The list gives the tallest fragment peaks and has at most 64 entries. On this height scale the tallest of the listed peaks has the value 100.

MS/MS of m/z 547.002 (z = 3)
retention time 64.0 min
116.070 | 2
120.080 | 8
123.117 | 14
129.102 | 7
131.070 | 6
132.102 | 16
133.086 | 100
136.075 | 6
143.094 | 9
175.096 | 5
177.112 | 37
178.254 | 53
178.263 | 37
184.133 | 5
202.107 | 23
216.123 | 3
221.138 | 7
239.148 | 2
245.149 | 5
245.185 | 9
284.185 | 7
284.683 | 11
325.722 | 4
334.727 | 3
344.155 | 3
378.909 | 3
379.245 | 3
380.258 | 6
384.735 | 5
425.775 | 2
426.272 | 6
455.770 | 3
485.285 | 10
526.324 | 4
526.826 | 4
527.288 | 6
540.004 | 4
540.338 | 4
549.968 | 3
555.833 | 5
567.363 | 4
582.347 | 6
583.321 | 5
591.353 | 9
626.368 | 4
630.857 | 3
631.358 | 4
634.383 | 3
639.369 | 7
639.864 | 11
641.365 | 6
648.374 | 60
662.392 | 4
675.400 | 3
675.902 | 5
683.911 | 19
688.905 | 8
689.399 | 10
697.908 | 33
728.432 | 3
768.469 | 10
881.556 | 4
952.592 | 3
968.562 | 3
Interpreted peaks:
132.102	y(1)
245.185	y(2)
527.288	b(4)
768.469	b(6)
384.735	b(6)²⁺
881.556	b(7)
952.592	b(8)
555.833	b(10)²⁺
591.353	b(11)²⁺
648.374	b(12)²⁺
697.908	b(13)²⁺
582.347	b(11)-H2O²⁺
639.369	b(12)-H2O²⁺
639.864	b(12)-NH3²⁺
688.905	b(13)-H2O²⁺
689.399	b(13)-NH3²⁺
344.155	int. TGAN
Possible peptides:
#1 ERIQKILATGANVIL | 0.99
PTMs: none
Formula: C73H131N21O21
Theoretical neutral mass: 1637.9828 Da
Matched intensity: 30%
Bonds covered: 9 of 14
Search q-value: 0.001
From protein: T-complex protein 1 subunit alpha (TCP1, P17987)
Protein positions: 273-287
Protein's organism: Homo sapiens
Precursor neutral mass: 1637.984 Da
Residues the ladder does not order: E1-Q4, K5-I6, T9-G10

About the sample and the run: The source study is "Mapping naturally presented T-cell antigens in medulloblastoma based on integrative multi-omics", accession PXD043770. The sample was obtained from Homo sapiens. The sample: material: brain tumor tissue; clinical group: medulloblastoma; extract: HLA class II immunoprecipitation (Tü39 and L243). Peptides analyzed as is, no protease digest. Which instrument and fragmentation? Orbitrap Fusion Lumos and HCD.